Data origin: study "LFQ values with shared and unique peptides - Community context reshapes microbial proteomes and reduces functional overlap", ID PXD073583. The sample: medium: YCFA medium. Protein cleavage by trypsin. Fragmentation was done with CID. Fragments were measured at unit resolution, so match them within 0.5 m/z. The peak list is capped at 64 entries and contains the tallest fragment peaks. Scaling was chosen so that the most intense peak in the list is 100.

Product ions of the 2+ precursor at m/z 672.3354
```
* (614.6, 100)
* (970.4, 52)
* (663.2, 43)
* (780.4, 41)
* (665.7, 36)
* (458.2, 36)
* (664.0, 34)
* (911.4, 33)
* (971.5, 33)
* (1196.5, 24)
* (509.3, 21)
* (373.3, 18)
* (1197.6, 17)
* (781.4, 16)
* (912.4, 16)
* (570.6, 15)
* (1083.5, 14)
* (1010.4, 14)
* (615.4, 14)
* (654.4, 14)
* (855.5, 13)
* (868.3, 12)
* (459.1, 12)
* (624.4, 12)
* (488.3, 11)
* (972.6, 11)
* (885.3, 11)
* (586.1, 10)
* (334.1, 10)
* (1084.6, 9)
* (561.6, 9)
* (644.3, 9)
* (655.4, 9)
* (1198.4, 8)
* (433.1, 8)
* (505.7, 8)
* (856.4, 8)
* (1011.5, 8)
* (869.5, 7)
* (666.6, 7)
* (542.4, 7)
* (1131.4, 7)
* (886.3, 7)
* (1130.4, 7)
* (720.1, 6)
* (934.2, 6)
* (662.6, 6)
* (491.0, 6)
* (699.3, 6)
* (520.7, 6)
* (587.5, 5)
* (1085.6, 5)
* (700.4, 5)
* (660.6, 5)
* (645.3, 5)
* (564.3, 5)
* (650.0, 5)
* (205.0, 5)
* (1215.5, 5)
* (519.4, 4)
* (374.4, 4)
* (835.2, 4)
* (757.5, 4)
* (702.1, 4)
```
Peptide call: GFEVMGVDFSKK
How sure: secure
Alternatives: none
Modifications: none
Monoisotopic mass: 1342.6591 Da
Intensity explained: 31%
Cleavages seen: 7 of 11
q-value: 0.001
Protein's organism: Butyrivibrio fibrisolvens
Measured neutral mass: 1342.656 Da
Order not shown by the fragments: G1-F2, G6-V7, F9-K11
Ion assignments:
```
* (614.6, 100) <unknown>
* (970.4, 52) <unknown>
* (663.2, 43) <prec-H2O²⁺>
* (780.4, 41) <y7>
* (665.7, 36) <unknown>
* (458.2, 36) <unknown>
* (664.0, 34) <unknown>
* (911.4, 33) <y8>
* (971.5, 33) <unknown>
* (1196.5, 24) <unknown>
* (509.3, 21) <y4>
* (373.3, 18) <unknown>
* (1197.6, 17) <b11>
* (781.4, 16) <y7 iso1>
* (912.4, 16) <y8 iso1>
* (570.6, 15) <y10²⁺>
* (1083.5, 14) <unknown>
* (1010.4, 14) <y9>
* (615.4, 14) <unknown>
* (654.4, 14) <unknown>
* (855.5, 13) <unknown>
* (868.3, 12) <unknown>
* (459.1, 12) <unknown>
* (624.4, 12) <y5>
* (488.3, 11) <unknown>
* (972.6, 11) <unknown>
* (885.3, 11) <unknown>
* (586.1, 10) <unknown>
* (334.1, 10) <b3>
* (1084.6, 9) <unknown>
* (561.6, 9) <unknown>
* (644.3, 9) <unknown>
* (655.4, 9) <unknown>
* (1198.4, 8) <b11 iso1>
* (433.1, 8) <b4>
* (505.7, 8) <y9²⁺>
* (856.4, 8) <unknown>
* (1011.5, 8) <y9 iso1>
* (869.5, 7) <unknown>
* (666.6, 7) <unknown>
* (542.4, 7) <unknown>
* (1131.4, 7) <unknown>
* (886.3, 7) <unknown>
* (1130.4, 7) <unknown>
* (720.1, 6) <unknown>
* (934.2, 6) <unknown>
* (662.6, 6) <unknown>
* (491.0, 6) <unknown>
* (699.3, 6) <unknown>
* (520.7, 6) <unknown>
* (587.5, 5) <unknown>
* (1085.6, 5) <unknown>
* (700.4, 5) <unknown>
* (660.6, 5) <unknown>
* (645.3, 5) <unknown>
* (564.3, 5) <b5>
* (650.0, 5) <unknown>
* (205.0, 5) <b2>
* (1215.5, 5) <unknown>
* (519.4, 4) <unknown>
* (374.4, 4) <unknown>
* (835.2, 4) <b8>
* (757.5, 4) <unknown>
* (702.1, 4) <unknown>
```